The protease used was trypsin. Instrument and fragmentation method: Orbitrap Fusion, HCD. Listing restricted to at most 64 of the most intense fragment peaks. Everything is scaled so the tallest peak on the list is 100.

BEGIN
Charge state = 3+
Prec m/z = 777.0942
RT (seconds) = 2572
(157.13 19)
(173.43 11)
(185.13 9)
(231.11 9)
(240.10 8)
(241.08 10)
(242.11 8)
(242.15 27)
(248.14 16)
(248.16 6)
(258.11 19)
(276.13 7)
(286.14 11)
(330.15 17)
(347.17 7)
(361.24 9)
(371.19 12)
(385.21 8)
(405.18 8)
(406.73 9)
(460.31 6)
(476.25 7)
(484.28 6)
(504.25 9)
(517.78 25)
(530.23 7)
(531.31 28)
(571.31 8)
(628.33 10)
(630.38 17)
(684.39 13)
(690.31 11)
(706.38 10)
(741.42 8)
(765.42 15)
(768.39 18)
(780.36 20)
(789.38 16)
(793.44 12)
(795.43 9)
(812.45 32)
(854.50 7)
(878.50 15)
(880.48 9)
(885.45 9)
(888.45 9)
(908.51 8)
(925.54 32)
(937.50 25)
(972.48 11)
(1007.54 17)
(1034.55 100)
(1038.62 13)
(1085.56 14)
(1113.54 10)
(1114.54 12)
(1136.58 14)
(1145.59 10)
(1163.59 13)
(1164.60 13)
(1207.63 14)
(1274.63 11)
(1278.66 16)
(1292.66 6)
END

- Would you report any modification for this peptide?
  Modifications to report: none.

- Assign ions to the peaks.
  531.31 y_5, 630.38 y_6 +V, 793.44 y_7 +Y, 880.48 y_8 +S, 937.50 y_9 +G, 1034.55 y_10 +P, 517.78 y_10^2, 1163.59 y_11 +E, 185.13 b_2 +AL, 571.31 b_5 +KEE, 684.39 b_6 +L, 812.45 b_7 +Q, 406.73 b_7^2, 925.54 b_8 +L, 1038.62 b_9 +L, 1145.59 y_11-H2O, 1274.63 y_12-NH3, 908.51 b_8-NH3, 157.13 a_2, 240.10 int QE-H2O, 242.11 int PGS, 242.15 int LQ, 258.11 int QE, 286.14 int VGE, 371.19 int ELQ, 385.21 int VGEV, 405.18 int PGSY, 484.28 int ELQL, 504.25 int PGSYV, 1164.60 y_11 iso1

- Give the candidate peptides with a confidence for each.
  ALKEELQLLQEPGSYVGEVVK
How sure: 0.99
Other possibilities: none close